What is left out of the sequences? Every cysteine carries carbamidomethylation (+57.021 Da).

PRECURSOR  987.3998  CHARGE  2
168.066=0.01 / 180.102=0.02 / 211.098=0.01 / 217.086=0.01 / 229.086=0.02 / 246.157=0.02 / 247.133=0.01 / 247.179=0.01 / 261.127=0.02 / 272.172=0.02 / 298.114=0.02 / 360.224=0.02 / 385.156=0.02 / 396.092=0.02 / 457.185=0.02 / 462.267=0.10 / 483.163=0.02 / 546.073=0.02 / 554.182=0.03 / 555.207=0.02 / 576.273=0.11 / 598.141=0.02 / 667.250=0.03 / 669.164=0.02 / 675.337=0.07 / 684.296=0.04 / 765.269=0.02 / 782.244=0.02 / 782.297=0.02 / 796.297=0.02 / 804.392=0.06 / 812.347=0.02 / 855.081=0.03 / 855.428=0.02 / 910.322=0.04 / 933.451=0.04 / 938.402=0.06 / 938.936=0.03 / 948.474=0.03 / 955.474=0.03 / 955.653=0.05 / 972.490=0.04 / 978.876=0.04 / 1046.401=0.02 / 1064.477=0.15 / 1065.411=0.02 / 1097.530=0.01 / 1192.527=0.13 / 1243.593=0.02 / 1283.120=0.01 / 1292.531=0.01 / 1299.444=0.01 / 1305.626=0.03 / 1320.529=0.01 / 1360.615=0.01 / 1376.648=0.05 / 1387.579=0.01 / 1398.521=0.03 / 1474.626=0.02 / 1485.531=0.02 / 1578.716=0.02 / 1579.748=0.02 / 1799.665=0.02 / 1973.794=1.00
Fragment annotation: 246.157 y2; 576.273 y5; 675.337 y6; 804.392 y7; 1064.477 y9; 1192.527 y10; 1305.626 y11; 1376.648 y12; 1578.716 y14; 396.092 b3; 598.141 b5; 910.322 b8; 1299.444 b11; 1398.521 b12; 1485.531 b13; 1799.665 b16; 1474.626 y13-NH3; 298.114 b3-H3PO4; 684.296 b7-H3PO4; 812.347 b8-H3PO4; 1387.579 b13-H3PO4; 938.402 precursor-H3PO4^2; 978.876 precursor-NH3^2; 1973.794 precursor
Best hit: NNS[Phospho]SDALQMEEVSNEAR
Estimated confidence: secure, 98%
Monoisotopic mass: 1972.7834 Da
Share of listed intensity explained: 68%
Bonds covered: 11 of 16
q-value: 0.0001
Residues the ladder does not order: N1-S3, S4-D5, M9-E10, N14-E15

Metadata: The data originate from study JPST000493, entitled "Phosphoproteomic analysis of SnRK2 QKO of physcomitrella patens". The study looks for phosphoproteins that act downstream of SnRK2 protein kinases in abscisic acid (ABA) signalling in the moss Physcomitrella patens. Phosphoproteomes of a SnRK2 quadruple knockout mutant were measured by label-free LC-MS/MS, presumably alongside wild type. Enzymatic digestion was performed using trypsin. MS instrument: TripleTOF 5600.